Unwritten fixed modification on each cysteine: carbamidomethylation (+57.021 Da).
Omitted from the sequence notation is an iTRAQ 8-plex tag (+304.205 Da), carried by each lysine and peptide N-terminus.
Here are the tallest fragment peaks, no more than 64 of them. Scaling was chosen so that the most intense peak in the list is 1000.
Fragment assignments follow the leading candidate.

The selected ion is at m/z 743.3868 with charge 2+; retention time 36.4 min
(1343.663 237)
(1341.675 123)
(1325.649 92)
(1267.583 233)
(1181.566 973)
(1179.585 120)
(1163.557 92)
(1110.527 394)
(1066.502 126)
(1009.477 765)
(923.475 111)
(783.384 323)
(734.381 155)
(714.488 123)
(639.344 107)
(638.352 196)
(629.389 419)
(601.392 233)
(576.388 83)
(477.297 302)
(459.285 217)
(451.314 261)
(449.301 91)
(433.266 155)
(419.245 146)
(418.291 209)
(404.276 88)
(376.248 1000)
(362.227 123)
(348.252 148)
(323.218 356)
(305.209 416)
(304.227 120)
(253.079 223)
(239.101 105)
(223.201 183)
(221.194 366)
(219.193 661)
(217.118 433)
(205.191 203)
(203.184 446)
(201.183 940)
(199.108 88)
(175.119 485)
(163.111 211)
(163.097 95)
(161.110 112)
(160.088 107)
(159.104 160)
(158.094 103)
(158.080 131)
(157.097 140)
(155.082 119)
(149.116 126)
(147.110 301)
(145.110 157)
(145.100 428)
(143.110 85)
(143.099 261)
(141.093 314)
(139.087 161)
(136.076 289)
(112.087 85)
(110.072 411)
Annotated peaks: 175.119 -> y1 +R; 783.384 -> y7; 1009.477 -> y9 +PE; 1110.527 -> y10 +T; 376.248 -> b1 +A; 477.297 -> b2 +T; 923.475 -> b6; 158.094 -> y1-NH3; 459.285 -> b2-H2O; 348.252 -> a1; 449.301 -> a2; 734.381 -> precursor-H2O²⁺; 112.087 -> imm. R-NH3; 136.076 -> imm. Y
Proposed sequence: ATPEGYLMGSR (0.99)
Modified residues: only the fixed ones
Molecular formula: C57[13C]7H104N17[15N]O20S
Precursor error: -0.7 ppm
Share of listed intensity explained: 27%
Backbone bonds with an ion: 5 of 10
Stretches of unproven order: P3-E4, G5-Y6, L7-S10

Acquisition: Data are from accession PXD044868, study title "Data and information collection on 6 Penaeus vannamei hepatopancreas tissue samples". This one is from Penaeus vannamei. The sample: material: hepatopancreas; treatment: white spot syndrome virus infection; time: 12 h post infection. Peptides were generated by digestion with trypsin. The data come from Q Exactive HF.